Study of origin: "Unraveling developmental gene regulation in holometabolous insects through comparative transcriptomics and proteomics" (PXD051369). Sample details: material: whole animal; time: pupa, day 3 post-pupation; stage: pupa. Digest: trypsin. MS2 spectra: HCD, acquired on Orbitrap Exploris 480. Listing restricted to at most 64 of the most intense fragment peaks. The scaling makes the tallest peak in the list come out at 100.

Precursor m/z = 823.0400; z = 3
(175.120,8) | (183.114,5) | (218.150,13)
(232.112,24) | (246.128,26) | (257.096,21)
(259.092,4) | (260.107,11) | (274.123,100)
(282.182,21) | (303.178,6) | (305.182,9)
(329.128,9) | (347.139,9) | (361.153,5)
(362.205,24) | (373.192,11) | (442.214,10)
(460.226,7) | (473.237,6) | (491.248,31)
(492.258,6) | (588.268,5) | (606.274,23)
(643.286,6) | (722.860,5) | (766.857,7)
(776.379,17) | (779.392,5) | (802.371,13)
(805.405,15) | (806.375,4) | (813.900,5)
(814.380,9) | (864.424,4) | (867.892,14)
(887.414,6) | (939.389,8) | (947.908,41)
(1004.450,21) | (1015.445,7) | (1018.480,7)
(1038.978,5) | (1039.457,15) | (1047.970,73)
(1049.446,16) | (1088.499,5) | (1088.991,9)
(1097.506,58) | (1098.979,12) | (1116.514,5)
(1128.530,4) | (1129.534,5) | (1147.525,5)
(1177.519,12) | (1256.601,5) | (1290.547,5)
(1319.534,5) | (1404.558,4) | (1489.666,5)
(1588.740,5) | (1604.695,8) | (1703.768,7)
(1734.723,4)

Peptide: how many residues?
It has 22 residues.

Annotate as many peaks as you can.
ion	m/z
y2	218.15
internal C(+57.02)V-CO	232.11
y5++	246.13
internal C(+57.02)V	260.11
b2	274.12
y3	305.18
internal C(+57.02)VS-H2O	329.13
internal C(+57.02)VS	347.14
internal SLC(+57.02)	361.15
y4	362.21
b3	373.19
b4-H2O	442.21
b4	460.23
y5-H2O	473.24
y5	491.25
y6-H2O	588.27
y6	606.27
y14++	766.86
y8	776.38
y15++	802.37
y16++	867.89
y9-NH3	887.41
y17-NH3++	939.39
y17++	947.91
y18++	1004.45
y10	1018.48
y19-NH3++	1039.46
y19++	1047.97
y20-H2O++	1088.50
y20-NH3++	1088.99
y20++	1097.51
y11	1147.53
y21++	1177.52

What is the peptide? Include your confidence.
{"LC(+57.02)VSLC(+57.02)MANRDENQGIDEGSAK": "99%"}

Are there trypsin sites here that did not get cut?
The chain stayed uncut after R10, which makes 1.

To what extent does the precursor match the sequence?
The theoretical m/z is 823.0385, which gives an error of +1.8 ppm.

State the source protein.
Annexin (692381, Q9NL61), residues 158 to 179; it is shared, with other genes numbering 1.

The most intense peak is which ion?
Peak at m/z 274.123, assigned b2: the first 2 residues (LC), charge 1+.